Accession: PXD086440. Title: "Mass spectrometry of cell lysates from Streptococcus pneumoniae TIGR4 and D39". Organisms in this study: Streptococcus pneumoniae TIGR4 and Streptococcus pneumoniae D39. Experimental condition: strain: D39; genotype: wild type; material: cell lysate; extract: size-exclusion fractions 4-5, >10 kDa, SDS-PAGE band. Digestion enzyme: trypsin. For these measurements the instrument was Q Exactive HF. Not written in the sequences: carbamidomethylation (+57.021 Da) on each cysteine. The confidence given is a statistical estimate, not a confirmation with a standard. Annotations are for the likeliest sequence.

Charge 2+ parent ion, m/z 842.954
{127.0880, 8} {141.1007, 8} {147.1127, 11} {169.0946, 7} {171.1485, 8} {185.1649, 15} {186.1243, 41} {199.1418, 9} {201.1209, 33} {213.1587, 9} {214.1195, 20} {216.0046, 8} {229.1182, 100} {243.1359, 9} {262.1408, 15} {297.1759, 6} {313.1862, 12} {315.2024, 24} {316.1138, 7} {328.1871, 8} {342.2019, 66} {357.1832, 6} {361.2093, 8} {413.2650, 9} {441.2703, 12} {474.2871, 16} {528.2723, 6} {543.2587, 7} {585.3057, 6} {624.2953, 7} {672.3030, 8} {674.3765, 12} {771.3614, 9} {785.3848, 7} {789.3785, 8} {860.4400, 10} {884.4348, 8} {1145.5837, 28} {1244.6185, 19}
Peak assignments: y1 +K (147.1127) | y2 +D (262.1408) | y3 +V (361.2093) | y4 +L (474.2871) | y6 +AE (674.3765) | y8 +AD (860.4400) | y11 +GDI (1145.5837) | y12 +V (1244.6185) | b2 +VE (229.1182) | b3 +L (342.2019) | b4 +V (441.2703) | a2 (201.1209) | internal-LV-CO (185.1649) | internal-LV (213.1587) | internal-EL (243.1359) | internal-DAE (316.1138) | internal-LVD (328.1871)
Candidate: VELVVGDIADAELVDK [99%]
Modifications: none; Elemental formula: C74H125N17O27; Matched intensity: 62%; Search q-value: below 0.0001; Protein match: dTDP-glucose 4,6-dehydratase (cps2N, Q04MA3); Location: 56-71; Neutral mass: 1683.893 Da; Order taken from the database: V1-E2, G6-I8, A9-D10, A11-E12